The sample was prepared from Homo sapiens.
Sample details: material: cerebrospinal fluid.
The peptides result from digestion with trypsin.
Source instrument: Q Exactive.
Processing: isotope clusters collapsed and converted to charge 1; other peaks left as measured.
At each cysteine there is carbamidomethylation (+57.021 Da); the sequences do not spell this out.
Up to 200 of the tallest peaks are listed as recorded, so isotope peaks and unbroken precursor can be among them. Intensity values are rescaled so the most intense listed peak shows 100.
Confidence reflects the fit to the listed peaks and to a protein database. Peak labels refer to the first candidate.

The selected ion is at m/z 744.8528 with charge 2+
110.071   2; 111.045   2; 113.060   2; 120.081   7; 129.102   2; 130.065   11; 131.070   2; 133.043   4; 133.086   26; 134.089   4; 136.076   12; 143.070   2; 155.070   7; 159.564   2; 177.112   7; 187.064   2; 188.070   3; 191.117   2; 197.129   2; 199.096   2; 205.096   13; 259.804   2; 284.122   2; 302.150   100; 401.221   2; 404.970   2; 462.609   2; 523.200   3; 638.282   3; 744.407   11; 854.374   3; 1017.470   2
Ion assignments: 205.096 = y1 +W, 302.150 = y2 +P, 401.221 = y3 +V, 854.374 = b7, 1017.470 = b8 +Y, 191.117 = a2, 197.129 = internal VP, 523.200 = internal CSFQ, 120.081 = immonium F, 133.043 = immonium C(cam), 136.076 = immonium Y
Interpretation: AFCSFQIYAVPW, 75%; alternatively another sequence or form, 25%
Measured neutral mass: 1487.691 Da